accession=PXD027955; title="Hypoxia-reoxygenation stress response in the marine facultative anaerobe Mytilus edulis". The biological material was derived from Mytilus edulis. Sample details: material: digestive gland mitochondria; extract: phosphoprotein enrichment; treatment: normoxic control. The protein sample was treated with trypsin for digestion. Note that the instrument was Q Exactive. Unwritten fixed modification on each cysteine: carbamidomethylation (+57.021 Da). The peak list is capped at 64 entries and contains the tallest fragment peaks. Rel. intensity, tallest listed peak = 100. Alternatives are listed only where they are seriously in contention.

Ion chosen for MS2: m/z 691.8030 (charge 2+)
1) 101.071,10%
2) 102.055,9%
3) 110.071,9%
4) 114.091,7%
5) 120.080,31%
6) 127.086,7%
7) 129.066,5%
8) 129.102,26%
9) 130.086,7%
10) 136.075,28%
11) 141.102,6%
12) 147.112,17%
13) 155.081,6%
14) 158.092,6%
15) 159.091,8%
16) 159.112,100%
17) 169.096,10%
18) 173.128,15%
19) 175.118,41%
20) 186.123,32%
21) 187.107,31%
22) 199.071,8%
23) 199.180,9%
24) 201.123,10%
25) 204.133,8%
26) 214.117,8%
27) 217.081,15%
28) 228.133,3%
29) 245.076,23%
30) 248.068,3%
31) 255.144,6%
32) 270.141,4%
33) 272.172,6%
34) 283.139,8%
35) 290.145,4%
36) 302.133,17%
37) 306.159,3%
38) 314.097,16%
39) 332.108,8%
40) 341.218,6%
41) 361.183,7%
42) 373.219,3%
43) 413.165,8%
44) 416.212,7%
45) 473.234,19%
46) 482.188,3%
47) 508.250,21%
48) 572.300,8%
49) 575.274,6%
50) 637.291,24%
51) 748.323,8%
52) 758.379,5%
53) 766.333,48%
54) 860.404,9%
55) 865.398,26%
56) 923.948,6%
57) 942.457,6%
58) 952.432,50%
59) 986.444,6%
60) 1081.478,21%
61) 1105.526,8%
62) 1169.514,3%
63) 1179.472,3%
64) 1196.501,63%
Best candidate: SVDESVEEFADR, 0.90
Modified residues: none | Chemical formula: C57H87N15O25 | Intensity explained: 63% | Cleavages seen: 10 of 11 | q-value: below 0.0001 | Measured neutral mass: 1381.591 Da
Fragment ions: Imm-E 102.055; Imm-F 120.080; y1-NH3 158.092; a2 159.112; b2-H2O 169.096; y1 175.118; b2 187.107; internal ES-H2O 199.071; internal ES 217.081; internal DE 245.076; y2 290.145; b3 302.133; internal DES-H2O 314.097; internal DES 332.108; y3 361.183; b4-H2O 413.165; y4 508.250; y5 637.291; y6-H2O 748.323; y6 766.333; y7 865.398; y8 952.432; y9 1081.478; y10-NH3 1179.472; y10 1196.501